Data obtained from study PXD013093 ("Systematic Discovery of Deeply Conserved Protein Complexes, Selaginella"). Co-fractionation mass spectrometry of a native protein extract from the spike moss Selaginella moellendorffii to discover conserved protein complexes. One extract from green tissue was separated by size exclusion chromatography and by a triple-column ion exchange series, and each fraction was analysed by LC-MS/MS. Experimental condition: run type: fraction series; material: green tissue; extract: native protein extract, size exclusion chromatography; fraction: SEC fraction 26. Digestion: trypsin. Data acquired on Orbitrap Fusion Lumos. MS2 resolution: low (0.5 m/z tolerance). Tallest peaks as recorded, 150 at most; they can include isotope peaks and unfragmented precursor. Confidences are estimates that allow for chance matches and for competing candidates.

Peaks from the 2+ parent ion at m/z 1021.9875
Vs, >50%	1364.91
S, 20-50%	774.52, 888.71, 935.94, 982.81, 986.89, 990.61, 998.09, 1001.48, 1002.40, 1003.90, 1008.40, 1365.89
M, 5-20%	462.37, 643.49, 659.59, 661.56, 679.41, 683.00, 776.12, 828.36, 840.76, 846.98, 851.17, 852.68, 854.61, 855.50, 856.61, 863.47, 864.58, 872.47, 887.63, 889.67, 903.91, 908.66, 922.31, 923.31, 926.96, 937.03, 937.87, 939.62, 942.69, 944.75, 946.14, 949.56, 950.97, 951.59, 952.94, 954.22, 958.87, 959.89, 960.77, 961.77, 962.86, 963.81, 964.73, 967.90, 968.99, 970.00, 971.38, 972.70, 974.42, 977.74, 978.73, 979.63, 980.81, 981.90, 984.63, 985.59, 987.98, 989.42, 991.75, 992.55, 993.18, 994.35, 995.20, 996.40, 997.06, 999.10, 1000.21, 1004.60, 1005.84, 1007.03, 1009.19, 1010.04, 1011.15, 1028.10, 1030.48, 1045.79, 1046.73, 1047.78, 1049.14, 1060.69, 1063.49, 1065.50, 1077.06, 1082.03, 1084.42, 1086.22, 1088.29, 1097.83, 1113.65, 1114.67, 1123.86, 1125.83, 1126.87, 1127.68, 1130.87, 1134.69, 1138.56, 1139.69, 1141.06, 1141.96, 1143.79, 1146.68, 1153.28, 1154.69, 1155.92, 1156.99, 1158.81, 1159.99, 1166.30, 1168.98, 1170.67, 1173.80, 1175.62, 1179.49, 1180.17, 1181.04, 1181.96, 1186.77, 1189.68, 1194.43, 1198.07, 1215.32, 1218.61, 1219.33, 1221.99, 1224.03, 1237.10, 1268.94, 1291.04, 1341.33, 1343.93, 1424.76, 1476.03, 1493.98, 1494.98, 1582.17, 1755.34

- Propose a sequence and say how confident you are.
  #1 VTVSYEPSGDGSSTTITWR (confidence 0.99)

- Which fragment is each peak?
  y3+ at 462.37; y8+ at 951.59; y9+ at 1008.40; y13+ at 1364.91; y13++ at 683.00; y16++ at 872.47; y18++ at 972.70; b6+ at 679.41; b8+ at 863.47; b12+ at 1179.49; y13+ M+1 at 1365.89

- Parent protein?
  Bet v I/Major latex protein domain-containing protein (SELMODRAFT_128962, D8T057), residues 97 to 115 (other genes whose proteins hold it: 1).

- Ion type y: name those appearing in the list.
  y3, y8, y9, y13, y16 and y18.

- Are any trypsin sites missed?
  Count: 0.

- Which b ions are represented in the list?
  b6, b8 and b12.